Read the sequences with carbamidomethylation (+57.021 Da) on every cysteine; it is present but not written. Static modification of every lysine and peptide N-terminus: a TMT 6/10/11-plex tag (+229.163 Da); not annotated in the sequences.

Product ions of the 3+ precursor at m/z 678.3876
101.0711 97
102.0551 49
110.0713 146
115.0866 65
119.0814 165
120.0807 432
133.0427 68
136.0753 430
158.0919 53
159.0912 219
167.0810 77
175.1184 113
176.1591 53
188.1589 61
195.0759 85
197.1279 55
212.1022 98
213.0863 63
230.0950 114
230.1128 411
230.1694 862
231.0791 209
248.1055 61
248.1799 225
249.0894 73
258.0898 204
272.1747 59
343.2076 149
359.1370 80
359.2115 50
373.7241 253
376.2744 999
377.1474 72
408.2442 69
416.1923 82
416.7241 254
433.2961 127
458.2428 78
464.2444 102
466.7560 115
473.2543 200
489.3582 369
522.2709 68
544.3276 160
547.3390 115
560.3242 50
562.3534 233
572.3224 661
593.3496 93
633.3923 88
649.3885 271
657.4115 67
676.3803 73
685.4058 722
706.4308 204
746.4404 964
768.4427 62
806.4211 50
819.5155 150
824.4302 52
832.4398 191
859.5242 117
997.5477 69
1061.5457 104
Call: ENVIM(ox)TQILPCIK 99%
Modifications: oxidation on M5
Calculated monoisotopic mass: 2032.1467 Da
Error: -2.8 ppm
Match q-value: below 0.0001
Source protein: Serine/threonine-protein phosphatase 2A 65 kDa regulatory subunit A alpha isoform (Ppp2r1a, Q76MZ3)
Position in protein: 319-331
Precursor neutral mass: 2032.141 Da
Order not shown by the fragments: T6-Q7
Explained peaks:
101.0711: imm. Q
102.0551: imm. E
133.0427: imm. C(cam)
212.1022: internal TQ-H2O
230.0950: internal PC-CO
230.1128: internal TQ
230.1694: whole tag
231.0791: internal M(ox)T-H2O
249.0894: internal M(ox)T
258.0898: internal PC
359.1370: internal M(ox)TQ-H2O
359.2115: b1
373.7241: y4²⁺
376.2744: y1
377.1474: internal M(ox)TQ
473.2543: b2
489.3582: y2
544.3276: a3
572.3224: b3
649.3885: y3
657.4115: a4
685.4058: b4
746.4404: y4
768.4427: b5-CH4SO
832.4398: b5
859.5242: y5
997.5477: b7-CH4SO
1061.5457: b7

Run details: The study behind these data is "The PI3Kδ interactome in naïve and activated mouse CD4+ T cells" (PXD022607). Sample source (organism): Mus musculus. The sample: material: CD4+ T cell blasts; extract: streptavidin affinity purification; mixed: p110δ-AviTag vs control pull-down, unstimulated vs TCR-stimulated. The enzyme used for digestion was trypsin. Instrument: Q Exactive Plus, HCD.